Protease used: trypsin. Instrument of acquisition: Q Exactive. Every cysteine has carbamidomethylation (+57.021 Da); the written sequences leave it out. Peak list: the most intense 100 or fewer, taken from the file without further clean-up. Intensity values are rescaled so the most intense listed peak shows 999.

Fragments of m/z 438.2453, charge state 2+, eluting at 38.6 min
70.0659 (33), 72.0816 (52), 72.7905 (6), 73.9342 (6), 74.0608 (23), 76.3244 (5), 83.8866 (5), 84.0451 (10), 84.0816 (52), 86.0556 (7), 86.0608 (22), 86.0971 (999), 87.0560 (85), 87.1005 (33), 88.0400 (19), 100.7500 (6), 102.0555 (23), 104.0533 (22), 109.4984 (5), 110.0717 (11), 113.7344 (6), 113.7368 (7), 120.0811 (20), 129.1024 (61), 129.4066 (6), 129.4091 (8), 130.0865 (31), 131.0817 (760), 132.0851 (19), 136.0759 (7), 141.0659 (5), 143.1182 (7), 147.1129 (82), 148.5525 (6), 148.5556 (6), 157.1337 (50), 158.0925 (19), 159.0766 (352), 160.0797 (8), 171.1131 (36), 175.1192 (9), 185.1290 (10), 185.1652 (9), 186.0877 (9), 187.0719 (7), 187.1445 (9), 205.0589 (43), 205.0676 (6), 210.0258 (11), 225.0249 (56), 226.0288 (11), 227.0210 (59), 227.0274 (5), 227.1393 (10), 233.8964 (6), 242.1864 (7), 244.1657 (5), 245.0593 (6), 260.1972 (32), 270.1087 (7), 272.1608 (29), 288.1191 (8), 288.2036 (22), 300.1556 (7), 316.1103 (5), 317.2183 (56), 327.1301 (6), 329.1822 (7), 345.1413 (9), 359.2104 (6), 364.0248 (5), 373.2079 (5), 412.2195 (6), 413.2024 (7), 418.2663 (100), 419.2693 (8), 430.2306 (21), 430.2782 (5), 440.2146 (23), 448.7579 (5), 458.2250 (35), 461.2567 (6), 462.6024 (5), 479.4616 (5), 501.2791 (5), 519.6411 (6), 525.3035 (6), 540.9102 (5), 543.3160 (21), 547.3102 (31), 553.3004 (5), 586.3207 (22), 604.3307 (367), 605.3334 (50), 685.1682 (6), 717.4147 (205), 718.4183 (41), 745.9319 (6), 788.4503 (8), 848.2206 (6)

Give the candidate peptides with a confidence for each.
SALGETGLK [very strong, 99%]

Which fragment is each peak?
74.0608 -> T immonium, 84.0451 -> E-H2O immonium, 84.0816 -> K-NH3 immonium, 86.0971 -> L/I immonium, 87.1005 -> L/I immonium M+1, 102.0555 -> E immonium, 129.1024 -> y_1-H2O, 130.0865 -> y_1-NH3, 131.0817 -> a_2, 132.0851 -> a_2 M+1, 141.0659 -> b_2-H2O, 143.1182 -> LG-CO internal, 147.1129 -> y_1, 157.1337 -> AL-CO internal, 159.0766 -> b_2, 160.0797 -> b_2 M+1, 171.1131 -> LG internal, 185.1290 -> AL internal, 187.0719 -> GE internal, 242.1864 -> y_2-H2O, 244.1657 -> a_3, 260.1972 -> y_2, 270.1087 -> GET-H2O internal, 272.1608 -> b_3, 288.1191 -> GET internal, 300.1556 -> LGE internal, 317.2183 -> y_3, 329.1822 -> b_4, 345.1413 -> GETG internal, 359.2104 -> y_7++, 418.2663 -> y_4, 419.2693 -> y_4 M+1, 430.2306 -> a_5, 440.2146 -> b_5-H2O, 458.2250 -> b_5, 547.3102 -> y_5, 586.3207 -> y_6-H2O, 604.3307 -> y_6, 605.3334 -> y_6 M+1, 717.4147 -> y_7, 718.4183 -> y_7 M+1, 788.4503 -> y_8

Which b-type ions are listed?
b2, b3, b4 and b5.

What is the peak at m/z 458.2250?
At m/z 458.2250: b_5, corresponding to the first 5 residues (SALGE), charge 1+.

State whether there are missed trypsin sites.
No, none.

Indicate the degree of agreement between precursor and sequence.
The calculated m/z equals 438.2453; accordingly, the error equals +0.1 ppm.